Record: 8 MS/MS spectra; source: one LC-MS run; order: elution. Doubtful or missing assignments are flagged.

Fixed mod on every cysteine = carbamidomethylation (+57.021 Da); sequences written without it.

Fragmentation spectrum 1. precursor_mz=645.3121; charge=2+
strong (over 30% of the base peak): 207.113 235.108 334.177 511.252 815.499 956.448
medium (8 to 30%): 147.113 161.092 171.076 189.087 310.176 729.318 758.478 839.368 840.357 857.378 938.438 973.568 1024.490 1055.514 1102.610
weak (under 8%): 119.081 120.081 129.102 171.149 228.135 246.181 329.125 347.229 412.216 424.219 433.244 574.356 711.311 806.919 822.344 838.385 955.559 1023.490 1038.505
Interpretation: SFVVQW(diox)SNYK (confidence 90%)
Monoisotopic mass: 1288.6088 Da
Mass error: +0.7 ppm
Species: Flavobacterium johnsoniae
Stretches of unproven order: S1-F2
Annotated peaks: 120.081 immonium F | 129.102 y1-18 | 147.113 y1 | 207.113 a2 | 228.135 internal-VQ | 235.108 b2 | 310.176 y2 | 334.177 b3 | 424.219 y3 | 433.244 b4 | 511.252 y4 | 711.311 y5-18 | 729.318 y5 | 839.368 y6-18 | 840.357 y6-17 | 857.378 y6 | 938.438 y7-18 | 956.448 y7 | 1055.514 y8

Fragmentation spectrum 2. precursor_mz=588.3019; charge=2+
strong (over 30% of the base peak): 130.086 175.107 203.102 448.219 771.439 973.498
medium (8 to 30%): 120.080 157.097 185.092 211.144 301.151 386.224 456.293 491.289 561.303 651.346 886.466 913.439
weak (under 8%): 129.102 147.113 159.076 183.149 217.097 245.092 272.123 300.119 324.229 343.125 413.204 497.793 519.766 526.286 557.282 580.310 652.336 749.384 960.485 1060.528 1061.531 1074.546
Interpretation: TTSDPIIFGD(-h2o)K (confidence 90%)
Monoisotopic mass: 1174.5870 Da
Mass error: +1.9 ppm
Species: Flavobacterium johnsoniae
Stretches of unproven order: P5-I6, G9-D10
Annotated peaks: 120.080 immonium F | 129.102 y1-18 | 130.086 y1-17 | 147.113 y1 | 175.107 a2 | 183.149 internal-PI-28 | 185.092 b2-18 | 203.102 b2 | 211.144 internal-PI | 272.123 b3-18 | 300.119 internal-SDP | 301.151 y3 | 324.229 internal-PII | 386.224 y7^2+ | 413.204 internal-SDPI | 448.219 y4 | 561.303 y5 | 771.439 y7 | 886.466 y8 | 973.498 y9 | 1074.546 y10

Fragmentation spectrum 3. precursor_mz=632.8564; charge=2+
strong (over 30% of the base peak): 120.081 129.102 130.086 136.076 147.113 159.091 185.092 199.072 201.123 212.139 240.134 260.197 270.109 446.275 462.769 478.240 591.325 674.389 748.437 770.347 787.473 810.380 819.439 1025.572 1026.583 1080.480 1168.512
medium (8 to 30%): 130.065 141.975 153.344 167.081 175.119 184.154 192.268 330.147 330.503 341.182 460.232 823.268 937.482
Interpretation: (+26)-VNTHIVEWLK (confidence 90%)
Monoisotopic mass: 1263.6976 Da
Mass error: +0.5 ppm
Species: Flavobacterium johnsoniae
Stretches of unproven order: V1-N2, V6-E7
Annotated peaks: 129.102 y1-18 | 130.086 y1-17 | 147.113 y1 | 159.091 immonium W | 212.139 a2 | 240.134 b2 | 260.197 y2 | 341.182 b3 | 446.275 y3 | 460.232 b4-18 | 462.769 y7^2+ | 478.240 b4 | 591.325 b5 | 674.389 y5 | 787.473 y6 | 819.439 b7 | 1025.572 y8 | 1026.583 y8 M+1

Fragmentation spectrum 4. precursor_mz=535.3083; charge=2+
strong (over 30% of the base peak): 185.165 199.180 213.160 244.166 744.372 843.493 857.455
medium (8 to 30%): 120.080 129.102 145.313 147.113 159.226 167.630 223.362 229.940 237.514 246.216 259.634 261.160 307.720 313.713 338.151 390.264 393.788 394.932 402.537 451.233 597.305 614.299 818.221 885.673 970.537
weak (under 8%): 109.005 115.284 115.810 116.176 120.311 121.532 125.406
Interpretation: VLLFW(kyn)YPK (confidence 90%)
Monoisotopic mass: 1068.6008 Da
Mass error: +1.2 ppm
Species: Flavobacterium johnsoniae
Stretches of unproven order: W5-Y6
Annotated peaks: 120.080 immonium F | 129.102 y1-18 | 147.113 y1 | 185.165 a2 | 213.160 b2 | 244.166 y2 | 261.160 internal-LF | 338.151 internal-FW(kyn) | 451.233 internal-LFW(kyn) | 597.305 y4 | 614.299 internal-LFW(kyn)Y | 744.372 y5 | 857.455 y6 | 970.537 y7

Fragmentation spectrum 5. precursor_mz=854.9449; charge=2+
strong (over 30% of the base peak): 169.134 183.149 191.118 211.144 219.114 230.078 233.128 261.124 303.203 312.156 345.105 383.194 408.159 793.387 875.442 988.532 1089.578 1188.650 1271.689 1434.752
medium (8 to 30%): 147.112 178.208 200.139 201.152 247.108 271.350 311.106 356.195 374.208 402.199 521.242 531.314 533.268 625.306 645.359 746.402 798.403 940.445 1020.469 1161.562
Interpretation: LPYM(ox)VTLETNLN(deam)GVK (confidence 98%)
Monoisotopic mass: 1707.8753 Da
Mass error: -0.0 ppm
Species: Flavobacterium johnsoniae
Stretches of unproven order: L11-N12, G13-V14
Annotated peaks: 147.112 y1 | 183.149 a2 | 211.144 b2 | 233.128 internal-PY-28 | 261.124 internal-PY | 303.203 y3 | 311.106 internal-YM(ox) | 356.195 b3-18 | 374.208 b3 | 408.159 internal-PYM(ox) | 521.242 b4 | 531.314 y5 | 645.359 y6 | 746.402 y7 | 798.403 y14^2+ | 875.442 y8 | 988.532 y9 | 1089.578 y10 | 1188.650 y11 | 1271.689 y12-64 | 1434.752 y13-64

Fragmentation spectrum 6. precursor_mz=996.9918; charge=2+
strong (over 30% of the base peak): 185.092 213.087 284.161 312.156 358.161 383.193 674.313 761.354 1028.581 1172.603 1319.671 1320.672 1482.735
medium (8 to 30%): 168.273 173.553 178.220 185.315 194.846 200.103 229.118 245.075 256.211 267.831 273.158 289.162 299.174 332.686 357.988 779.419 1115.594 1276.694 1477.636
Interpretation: (+26)-DAVAQYFGGALINQTENR (confidence 85%)
Monoisotopic mass: 1991.9701 Da
Mass error: -0.5 ppm
Species: Flavobacterium johnsoniae
Stretches of unproven order: D1-A2, G8-I12, N13-E16, N17-R18
Annotated peaks: 185.092 a2 | 200.103 internal-AQ | 213.087 b2 | 284.161 a3 | 289.162 y2 | 299.174 internal-VAQ | 312.156 b3 | 383.193 b4 | 674.313 b6 | 761.354 y6 | 1172.603 y11 | 1319.671 y12 | 1320.672 y12 M+1 | 1482.735 y13

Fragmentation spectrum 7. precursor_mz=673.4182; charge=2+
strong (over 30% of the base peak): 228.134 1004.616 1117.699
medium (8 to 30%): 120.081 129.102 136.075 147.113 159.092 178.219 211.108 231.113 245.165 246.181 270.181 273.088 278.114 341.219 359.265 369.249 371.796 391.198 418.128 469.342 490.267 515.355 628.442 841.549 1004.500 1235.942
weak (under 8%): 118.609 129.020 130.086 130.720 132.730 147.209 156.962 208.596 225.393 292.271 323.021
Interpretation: VQIYNVLGVLVK selected as M+1 (confidence 99%)
Monoisotopic mass: 1343.8177 Da
Species: Flavobacterium johnsoniae
Stretches of unproven order: V1-Q2, N5-V6, G8-V9
Annotated peaks: 129.102 y1-18 | 130.086 y1-17 | 136.075 immonium Y | 147.113 y1 | 211.108 b2-17 | 228.134 b2 | 246.181 y2 | 270.181 internal-VLG | 278.114 internal-YN | 341.219 b3 | 359.265 y3 | 369.249 internal-VLGV | 391.198 internal-IYN | 490.267 internal-IYNV | 515.355 y5 | 628.442 y6 | 841.549 y8 | 1004.616 y9 | 1117.699 y10

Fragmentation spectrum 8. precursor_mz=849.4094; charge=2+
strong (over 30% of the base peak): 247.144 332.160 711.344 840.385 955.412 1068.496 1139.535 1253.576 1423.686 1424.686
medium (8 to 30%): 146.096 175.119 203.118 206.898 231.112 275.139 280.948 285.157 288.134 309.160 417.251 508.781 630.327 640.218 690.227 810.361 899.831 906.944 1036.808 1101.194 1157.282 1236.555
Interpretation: (+26)-TFGINALDETSGYQR (confidence 75%)
Annotated peaks: 175.119 y1 | 247.144 a2 | 275.139 b2 | 285.157 internal-GIN | 332.160 b3 | 630.327 b6 | 711.344 y6 | 840.385 y7 | 955.412 y8 | 1068.496 y9 | 1139.535 y10 | 1236.555 y11-17 | 1253.576 y11 | 1423.686 y13 | 1424.686 y13 M+1

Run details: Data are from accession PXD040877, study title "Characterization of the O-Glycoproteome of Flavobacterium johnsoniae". The origin of the sample is Flavobacterium johnsoniae UW101. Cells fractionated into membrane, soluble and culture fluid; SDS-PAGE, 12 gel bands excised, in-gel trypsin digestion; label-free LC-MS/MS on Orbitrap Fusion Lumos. Digestion enzyme: trypsin. Measurements were performed with Orbitrap Fusion Lumos as the instrument.